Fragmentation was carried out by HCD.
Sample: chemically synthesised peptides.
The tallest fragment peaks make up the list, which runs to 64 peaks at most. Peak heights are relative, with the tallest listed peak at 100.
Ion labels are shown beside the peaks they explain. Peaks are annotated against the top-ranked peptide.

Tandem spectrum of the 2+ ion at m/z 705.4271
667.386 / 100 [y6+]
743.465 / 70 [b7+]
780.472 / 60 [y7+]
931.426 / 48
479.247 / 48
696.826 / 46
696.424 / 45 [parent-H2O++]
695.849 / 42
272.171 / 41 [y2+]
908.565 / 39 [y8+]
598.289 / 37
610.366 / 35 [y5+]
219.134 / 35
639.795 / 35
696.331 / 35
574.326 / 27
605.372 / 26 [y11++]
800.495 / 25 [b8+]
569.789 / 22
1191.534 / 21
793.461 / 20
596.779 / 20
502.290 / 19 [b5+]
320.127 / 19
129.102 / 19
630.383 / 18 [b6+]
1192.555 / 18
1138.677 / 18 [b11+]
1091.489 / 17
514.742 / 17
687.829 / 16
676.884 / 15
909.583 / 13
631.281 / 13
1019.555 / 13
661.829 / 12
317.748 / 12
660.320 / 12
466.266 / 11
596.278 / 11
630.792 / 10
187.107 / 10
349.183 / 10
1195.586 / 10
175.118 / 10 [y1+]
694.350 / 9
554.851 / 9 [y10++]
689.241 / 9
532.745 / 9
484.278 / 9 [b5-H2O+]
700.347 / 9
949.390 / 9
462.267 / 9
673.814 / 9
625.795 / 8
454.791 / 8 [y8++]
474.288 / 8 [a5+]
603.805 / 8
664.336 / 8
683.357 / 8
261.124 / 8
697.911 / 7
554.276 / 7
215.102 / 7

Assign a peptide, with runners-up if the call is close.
{"LSTSLKLGPLQPR": "firm"}

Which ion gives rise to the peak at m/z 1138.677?
That peak, m/z 1138.677, is b11+: the first 11 residues (LSTSLKLGPLQ), charge 1+.

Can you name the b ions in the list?
b5, b6, b7, b8 and b11.

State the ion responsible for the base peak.
m/z 667.386 is identified as y6+, representing the last 6 residues (GPLQPR), charge 1+.

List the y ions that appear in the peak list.
y1, y2, y5, y6, y7, y8, y10 and y11.